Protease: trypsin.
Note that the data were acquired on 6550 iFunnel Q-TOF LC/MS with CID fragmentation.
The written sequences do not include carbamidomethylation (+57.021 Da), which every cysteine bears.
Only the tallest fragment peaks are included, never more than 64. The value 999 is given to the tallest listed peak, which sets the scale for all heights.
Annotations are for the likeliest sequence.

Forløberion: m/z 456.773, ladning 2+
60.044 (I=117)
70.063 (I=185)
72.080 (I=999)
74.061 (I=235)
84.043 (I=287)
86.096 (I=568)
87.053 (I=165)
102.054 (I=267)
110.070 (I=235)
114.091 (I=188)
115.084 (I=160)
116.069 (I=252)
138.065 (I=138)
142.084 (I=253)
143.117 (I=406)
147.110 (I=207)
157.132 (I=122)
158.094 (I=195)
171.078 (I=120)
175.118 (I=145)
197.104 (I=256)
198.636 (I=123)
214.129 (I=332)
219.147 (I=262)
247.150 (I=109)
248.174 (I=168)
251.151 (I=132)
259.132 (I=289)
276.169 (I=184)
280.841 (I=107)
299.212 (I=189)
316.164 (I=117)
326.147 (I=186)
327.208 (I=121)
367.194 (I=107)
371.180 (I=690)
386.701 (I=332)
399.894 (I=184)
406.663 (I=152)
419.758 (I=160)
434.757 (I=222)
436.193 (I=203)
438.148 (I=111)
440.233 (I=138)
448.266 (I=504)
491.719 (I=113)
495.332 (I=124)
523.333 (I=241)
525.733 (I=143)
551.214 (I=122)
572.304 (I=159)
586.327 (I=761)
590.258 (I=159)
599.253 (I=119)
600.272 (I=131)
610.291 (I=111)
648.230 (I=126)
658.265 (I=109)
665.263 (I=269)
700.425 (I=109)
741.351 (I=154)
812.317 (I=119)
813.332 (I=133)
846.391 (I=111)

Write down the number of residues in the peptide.
Length: 8 residues.

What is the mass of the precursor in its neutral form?
911.531 Da, from (m/z − 1.00728) × 2.

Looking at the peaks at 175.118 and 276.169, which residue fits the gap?
For a gap of 101.051, the match is threonine (T), with residue mass 101.048.

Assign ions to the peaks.
- y1, 175.118
- y2, 276.169
- y5, 586.327
- b2, 214.129
- b5, 523.333
- y1-NH3, 158.094
- b2-NH3, 197.104
- imm P, 70.063
- imm V, 72.080
- imm T, 74.061
- imm L/I, 86.096
- imm N, 87.053

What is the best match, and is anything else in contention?
GRIPVNTR [0.98]

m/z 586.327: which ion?
The ion at m/z 586.327 is y5, corresponding to the last 5 residues (PVNTR), charge 1+.